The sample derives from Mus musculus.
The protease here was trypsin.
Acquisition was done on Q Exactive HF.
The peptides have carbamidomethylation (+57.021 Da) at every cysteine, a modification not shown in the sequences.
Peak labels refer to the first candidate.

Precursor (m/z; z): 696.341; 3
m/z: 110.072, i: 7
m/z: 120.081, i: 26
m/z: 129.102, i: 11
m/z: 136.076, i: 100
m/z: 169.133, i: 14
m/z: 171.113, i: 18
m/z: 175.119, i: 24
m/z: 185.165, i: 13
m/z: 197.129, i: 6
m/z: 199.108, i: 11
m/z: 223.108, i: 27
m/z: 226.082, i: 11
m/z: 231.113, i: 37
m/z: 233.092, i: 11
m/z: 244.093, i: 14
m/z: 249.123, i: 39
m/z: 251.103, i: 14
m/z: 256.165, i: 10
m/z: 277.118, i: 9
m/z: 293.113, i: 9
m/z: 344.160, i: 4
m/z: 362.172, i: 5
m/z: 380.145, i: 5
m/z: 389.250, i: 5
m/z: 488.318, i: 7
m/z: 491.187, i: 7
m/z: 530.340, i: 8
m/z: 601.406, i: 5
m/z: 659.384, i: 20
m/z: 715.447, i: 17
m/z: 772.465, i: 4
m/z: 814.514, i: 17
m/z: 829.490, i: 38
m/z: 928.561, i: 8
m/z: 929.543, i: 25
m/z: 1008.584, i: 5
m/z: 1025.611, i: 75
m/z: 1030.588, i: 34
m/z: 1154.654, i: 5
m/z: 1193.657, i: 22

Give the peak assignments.
y1+ 175.119, y4+ 530.340, y5+ 659.384, y6+ 772.465, y7+ 829.490, y8+ 928.561, y9+ 1025.611, y10+ 1154.654, b2+ 277.118, y9-NH3+ 1008.584, a2+ 249.123, internal-PV-CO 169.133, internal-GI 171.113, internal-PV 197.129, internal-YS-CO 223.108, internal-EN-H2O 226.082, internal-YS-H2O 233.092, internal-EN 244.093, internal-YS 251.103, internal-YE 293.113, internal-SYE 380.145, immonium F 120.081, immonium Y 136.076

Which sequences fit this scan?
EFYSYENEPVGIENLKR (confidence 99%)